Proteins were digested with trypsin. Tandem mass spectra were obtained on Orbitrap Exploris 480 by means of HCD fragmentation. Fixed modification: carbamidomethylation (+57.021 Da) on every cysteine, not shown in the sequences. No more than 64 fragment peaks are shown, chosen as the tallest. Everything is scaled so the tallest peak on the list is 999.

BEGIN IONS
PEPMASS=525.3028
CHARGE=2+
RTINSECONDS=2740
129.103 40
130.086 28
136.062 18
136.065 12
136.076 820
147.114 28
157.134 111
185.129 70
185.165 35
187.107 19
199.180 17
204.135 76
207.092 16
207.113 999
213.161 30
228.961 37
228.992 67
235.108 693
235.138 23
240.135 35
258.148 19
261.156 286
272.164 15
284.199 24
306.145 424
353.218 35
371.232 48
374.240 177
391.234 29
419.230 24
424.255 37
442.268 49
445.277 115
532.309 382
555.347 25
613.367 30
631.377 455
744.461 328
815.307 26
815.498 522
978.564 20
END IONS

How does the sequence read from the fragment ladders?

The precursor at m/z 525.3028, charge 2+, has a neutral mass of 1048.591 Da.

The y ladder begins at 19.018 (water plus a proton) and is read from the C-terminus:
y1 147.114: +128.096 = K
y2 204.135: +57.021 = G
y3 261.156: +57.021 = G
y4 374.240: +113.084 = L/I
y5 445.277: +71.037 = A
y6 532.309: +87.032 = S
y7 631.377: +99.068 = V
y8 744.461: +113.084 = L/I
y9 815.498: +71.037 = A
y10 978.564: +163.066 = Y
Gap from the last y ion to MH+: 71.03 = A

Here is the b series, read from the N-terminus and starting from a proton (1.007):
b2 235.108: +234.101 = a mass that would fit A + Y, or F + S, or H + P
b3 306.145: +71.037 = A
b4 419.230: +113.085 = L/I

The matching peptide is AYALVSALGGK; 1048.592 Da is its calculated mass. These steps cannot tell L from I.

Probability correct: 0.99
Labelled peaks:
* 129.103 = y1-H2O
* 130.086 = y1-NH3
* 136.076 = immonium Y
* 147.114 = y1
* 157.134 = internal AL-CO
* 185.129 = internal AL
* 185.165 = internal LV-CO
* 187.107 = y2-NH3
* 204.135 = y2
* 207.113 = a2
* 213.161 = internal LV
* 235.108 = b2
* 258.148 = y6-NH3^2
* 261.156 = y3
* 284.199 = internal ALV
* 306.145 = b3
* 371.232 = internal ALVS
* 374.240 = y4
* 391.234 = a4
* 419.230 = b4
* 445.277 = y5
* 532.309 = y6
* 613.367 = y7-H2O
* 631.377 = y7
* 744.461 = y8
* 815.498 = y9
* 978.564 = y10